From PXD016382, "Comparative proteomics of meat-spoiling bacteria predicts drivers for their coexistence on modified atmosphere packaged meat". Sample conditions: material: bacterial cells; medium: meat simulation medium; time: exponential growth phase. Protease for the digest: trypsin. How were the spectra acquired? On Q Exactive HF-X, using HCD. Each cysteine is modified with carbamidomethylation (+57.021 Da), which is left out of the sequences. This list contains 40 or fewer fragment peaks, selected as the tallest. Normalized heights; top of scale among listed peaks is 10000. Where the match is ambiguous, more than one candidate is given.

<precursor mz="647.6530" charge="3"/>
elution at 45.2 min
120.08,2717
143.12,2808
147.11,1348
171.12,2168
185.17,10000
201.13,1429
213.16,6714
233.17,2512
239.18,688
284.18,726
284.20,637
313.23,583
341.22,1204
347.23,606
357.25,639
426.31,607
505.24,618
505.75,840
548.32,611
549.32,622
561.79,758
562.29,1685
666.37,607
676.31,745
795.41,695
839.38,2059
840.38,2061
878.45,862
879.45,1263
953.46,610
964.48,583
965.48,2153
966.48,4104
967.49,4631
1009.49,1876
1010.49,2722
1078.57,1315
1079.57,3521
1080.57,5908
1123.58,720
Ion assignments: 147.11 y1, 357.25 y3, 795.41 y7, 233.17 a2, 120.08 imm. F
Plausible peptides:
* FIDLNEDGEIEGDHPIK, tentative